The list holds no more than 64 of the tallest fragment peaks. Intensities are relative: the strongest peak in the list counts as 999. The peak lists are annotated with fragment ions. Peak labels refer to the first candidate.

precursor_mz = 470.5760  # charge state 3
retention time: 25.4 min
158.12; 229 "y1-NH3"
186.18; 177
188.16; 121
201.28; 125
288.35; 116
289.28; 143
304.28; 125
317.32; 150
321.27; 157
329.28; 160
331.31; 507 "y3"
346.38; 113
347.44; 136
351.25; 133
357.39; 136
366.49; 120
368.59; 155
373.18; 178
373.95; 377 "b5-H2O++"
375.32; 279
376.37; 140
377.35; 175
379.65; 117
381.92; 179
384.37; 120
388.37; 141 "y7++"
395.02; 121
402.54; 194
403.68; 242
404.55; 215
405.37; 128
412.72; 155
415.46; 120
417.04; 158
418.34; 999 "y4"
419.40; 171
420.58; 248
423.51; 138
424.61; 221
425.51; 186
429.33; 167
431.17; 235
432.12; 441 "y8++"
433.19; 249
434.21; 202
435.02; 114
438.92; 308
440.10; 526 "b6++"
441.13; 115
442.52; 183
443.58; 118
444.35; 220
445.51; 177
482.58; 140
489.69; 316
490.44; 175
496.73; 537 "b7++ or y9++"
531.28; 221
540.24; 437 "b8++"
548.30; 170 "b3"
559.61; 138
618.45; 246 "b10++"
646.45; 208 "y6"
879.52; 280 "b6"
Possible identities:
- (itraq8)-GGESEDISGVR - almost certain
Intensity explained: 37%; Measured neutral mass: 1408.706 Da

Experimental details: The analysed material came from Rattus rattus. The sample: material: INS-1E insulinoma cells; strain: INS-1E. enzyme=trypsin. Fragment spectra were generated by CID and measured on LTQ Orbitrap Velos. Fragment m/z values are accurate only to about 0.5.